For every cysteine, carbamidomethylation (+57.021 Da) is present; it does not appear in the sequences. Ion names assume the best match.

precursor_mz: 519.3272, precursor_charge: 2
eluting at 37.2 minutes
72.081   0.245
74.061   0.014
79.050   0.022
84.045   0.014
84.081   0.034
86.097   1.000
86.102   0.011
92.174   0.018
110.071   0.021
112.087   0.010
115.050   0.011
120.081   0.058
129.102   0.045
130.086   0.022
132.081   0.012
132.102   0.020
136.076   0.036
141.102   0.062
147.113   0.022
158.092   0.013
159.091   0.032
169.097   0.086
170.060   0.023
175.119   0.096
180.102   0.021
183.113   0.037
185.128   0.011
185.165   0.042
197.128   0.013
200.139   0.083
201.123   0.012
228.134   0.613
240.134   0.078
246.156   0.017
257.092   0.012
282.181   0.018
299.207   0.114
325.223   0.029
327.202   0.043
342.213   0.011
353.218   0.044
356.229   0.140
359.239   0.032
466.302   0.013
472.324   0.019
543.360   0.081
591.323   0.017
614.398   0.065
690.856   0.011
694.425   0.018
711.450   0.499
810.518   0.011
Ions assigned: imm V at 72.081, imm L/I at 86.097, imm R-NH3 at 112.087, b2+ at 115.050, int PA-CO at 141.102, y1-NH3+ at 158.092, int PA at 169.097, y1+ at 175.119, int AI at 185.128, int VP at 197.128, a3+ at 200.139, b3+ at 228.134, int PAA at 240.134, y2+ at 246.156, a4+ at 299.207, b4+ at 327.202, y3-NH3+ at 342.213, int PAAI at 353.218, y7++ at 356.229, y3+ at 359.239, int PAAIL at 466.302, y4+ at 472.324, y5+ at 543.360, y6+ at 614.398, y7-NH3+ at 694.425, y7+ at 711.450, y8+ at 810.518
Plausible peptides:
1) GGLVPAAILAR | 99%
PTMs: none
Molecular formula: C47H84N14O12
Protein: Xanthine-guanine phosphoribosyltransferase (gpt, B6EIE9)
Species: Aliivibrio salmonicida
Observed mass: 1036.640 Da

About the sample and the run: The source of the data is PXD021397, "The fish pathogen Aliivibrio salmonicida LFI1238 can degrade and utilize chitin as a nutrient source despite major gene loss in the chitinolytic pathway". Source organism: Aliivibrio salmonicida LFI1238. Proteins were digested with trypsin. Instrument and fragmentation method: Q Exactive, HCD.